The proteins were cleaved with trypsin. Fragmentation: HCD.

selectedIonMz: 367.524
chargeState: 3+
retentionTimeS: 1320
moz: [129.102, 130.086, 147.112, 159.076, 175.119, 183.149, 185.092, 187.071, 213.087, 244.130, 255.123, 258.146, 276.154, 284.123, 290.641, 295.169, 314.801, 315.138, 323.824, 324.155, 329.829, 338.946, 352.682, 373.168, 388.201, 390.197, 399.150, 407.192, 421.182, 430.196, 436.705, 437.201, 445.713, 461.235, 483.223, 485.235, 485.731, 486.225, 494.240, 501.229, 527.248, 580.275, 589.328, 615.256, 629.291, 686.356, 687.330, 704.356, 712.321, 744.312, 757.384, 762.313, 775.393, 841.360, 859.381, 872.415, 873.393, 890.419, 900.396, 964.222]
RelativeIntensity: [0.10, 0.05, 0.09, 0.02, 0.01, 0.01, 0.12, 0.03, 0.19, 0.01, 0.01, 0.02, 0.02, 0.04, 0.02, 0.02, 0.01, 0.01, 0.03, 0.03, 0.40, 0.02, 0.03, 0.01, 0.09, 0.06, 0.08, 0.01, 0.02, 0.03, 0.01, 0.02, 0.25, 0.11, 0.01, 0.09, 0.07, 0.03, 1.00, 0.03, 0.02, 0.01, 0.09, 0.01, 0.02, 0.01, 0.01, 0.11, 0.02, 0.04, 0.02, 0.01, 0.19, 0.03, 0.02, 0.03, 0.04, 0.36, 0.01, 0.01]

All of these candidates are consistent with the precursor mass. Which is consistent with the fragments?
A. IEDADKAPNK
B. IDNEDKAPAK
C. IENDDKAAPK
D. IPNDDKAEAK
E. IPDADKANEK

Candidate E. Matched b and y ions by option: 2 for A, 2 for B, 2 for C, 4 for D and 13 for E.

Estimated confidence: very strong, 99%
Ions assigned: {"y1+": 147.11, "y2+": 276.15, "y3+": 390.20, "y4+": 461.24, "y5+": 589.33, "y5++": 295.17, "y6+": 704.36, "y6++": 352.68, "y7+": 775.39, "y7++": 388.20, "y8+": 890.42, "y8++": 445.71, "y9++": 494.24, "y9+++": 329.83, "y1-H2O+": 129.10, "y1-NH3+": 130.09, "y2-H2O+": 258.15, "y3-NH3+": 373.17, "y6-NH3+": 687.33, "y7-H2O+": 757.38, "y8-H2O+": 872.42, "y8-NH3+": 873.39, "y8-H2O++": 436.71, "y8-NH3++": 437.20, "y9-H2O++": 485.24, "y9-NH3++": 485.73, "a2+": 183.15, "DA-CO internal": 159.08, "PD-CO internal": 185.09, "DA internal": 187.07, "PD internal": 213.09, "DK internal": 244.13, "PDA internal": 284.12, "PDAD internal": 399.15, "PDADK internal": 527.25}